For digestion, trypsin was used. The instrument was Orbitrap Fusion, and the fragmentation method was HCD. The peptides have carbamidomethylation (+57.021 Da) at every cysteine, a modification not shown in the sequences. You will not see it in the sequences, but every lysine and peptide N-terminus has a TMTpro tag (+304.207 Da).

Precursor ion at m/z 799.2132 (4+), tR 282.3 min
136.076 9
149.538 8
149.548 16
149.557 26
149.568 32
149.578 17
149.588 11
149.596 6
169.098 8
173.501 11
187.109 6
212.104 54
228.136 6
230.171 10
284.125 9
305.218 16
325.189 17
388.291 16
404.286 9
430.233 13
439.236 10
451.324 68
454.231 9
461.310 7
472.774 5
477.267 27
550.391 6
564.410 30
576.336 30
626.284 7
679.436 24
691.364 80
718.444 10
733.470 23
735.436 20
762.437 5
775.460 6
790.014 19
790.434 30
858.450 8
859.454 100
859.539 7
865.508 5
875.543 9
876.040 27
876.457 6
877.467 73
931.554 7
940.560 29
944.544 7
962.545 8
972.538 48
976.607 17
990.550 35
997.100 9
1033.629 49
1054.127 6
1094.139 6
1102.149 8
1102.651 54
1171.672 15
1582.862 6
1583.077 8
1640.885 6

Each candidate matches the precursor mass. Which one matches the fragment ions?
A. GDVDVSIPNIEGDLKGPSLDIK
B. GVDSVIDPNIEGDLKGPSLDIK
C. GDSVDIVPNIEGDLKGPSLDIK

GDVDVSIPNIEGDLKGPSLDIK (A). A count of matched b and y ions gives 19 for A, 17 for B and 15 for C.

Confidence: almost certain
Annotated peaks:
  451.324 y1
  564.410 y2
  679.436 y3
  976.607 y6
  1033.629 y7
  733.470 y8++
  790.014 y9++
  876.040 y11++
  940.560 y12++
  997.100 y13++
  1054.127 y14++
  1102.651 y15++
  735.436 y15+++
  477.267 b2
  576.336 b3
  691.364 b4
  790.434 b5
  877.467 b6
  990.550 b7
  931.554 y12-H2O++
  1094.139 y15-NH3++
  859.454 b6-H2O
  972.538 b7-H2O
  762.437 a5
  169.098 int(VS-H2O)
  187.109 int(VS)
  212.104 int(PN)
  228.136 int(NI)
  325.189 int(IPN)
  454.231 int(PNIE)
  626.284 int(PNIEGD)
  718.444 int(GDLK)
  305.218 intact tag